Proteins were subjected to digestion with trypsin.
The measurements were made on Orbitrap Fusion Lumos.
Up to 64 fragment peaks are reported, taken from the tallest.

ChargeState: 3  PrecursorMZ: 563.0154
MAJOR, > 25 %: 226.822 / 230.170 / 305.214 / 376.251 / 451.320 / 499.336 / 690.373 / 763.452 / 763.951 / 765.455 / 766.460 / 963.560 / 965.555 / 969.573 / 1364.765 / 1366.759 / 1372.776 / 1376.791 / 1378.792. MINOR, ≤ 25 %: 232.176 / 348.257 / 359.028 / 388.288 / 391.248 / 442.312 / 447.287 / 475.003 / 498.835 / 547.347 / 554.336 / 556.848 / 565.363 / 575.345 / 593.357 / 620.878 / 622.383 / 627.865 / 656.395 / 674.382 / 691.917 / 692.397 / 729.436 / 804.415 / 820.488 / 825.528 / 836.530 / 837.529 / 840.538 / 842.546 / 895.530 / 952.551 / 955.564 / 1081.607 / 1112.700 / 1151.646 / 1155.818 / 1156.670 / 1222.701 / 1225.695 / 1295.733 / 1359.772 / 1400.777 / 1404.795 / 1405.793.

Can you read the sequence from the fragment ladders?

Converting the precursor at m/z 563.0154 (3+) to neutral mass gives 1686.024 Da.

b-ion ladder, read starting at the N-terminus, from a single proton (1.007):
b1 376.251: +375.244 = A with the terminal +304.21
b2 447.287: +71.036 = A
b3 575.345: +128.058 = Q
b4 690.373: +115.028 = tentatively D
b5 804.415: +114.042 = N
From the last b ion up to MH+ less water: 864.61 = tentatively K(+304.21) + K(+304.21)

Sequence with mass gaps: [TMTpro]-AAQ[115.028]N[864.61].

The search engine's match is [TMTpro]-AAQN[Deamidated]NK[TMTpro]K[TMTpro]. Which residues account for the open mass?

115.028 Da is N[Deamidated], whose residues add up to 115.027.
864.61 Da is K[TMTpro]K[TMTpro], whose residues add up to 864.604.
Calculated mass 1686.025 Da; observed 1686.024 Da.

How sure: near certain, 99%
What each peak is: 499.336 -> y3++ | 690.373 -> b4 | 451.320 -> y1 | 376.251 -> b1 | 305.214 -> tag ion | 575.345 -> b3 | 656.395 -> y6++ | 447.287 -> b2 | 556.848 -> y4++ | 547.347 -> a3 | 804.415 -> b5 | 348.257 -> a1 | 620.878 -> y5++ | 442.312 -> y2++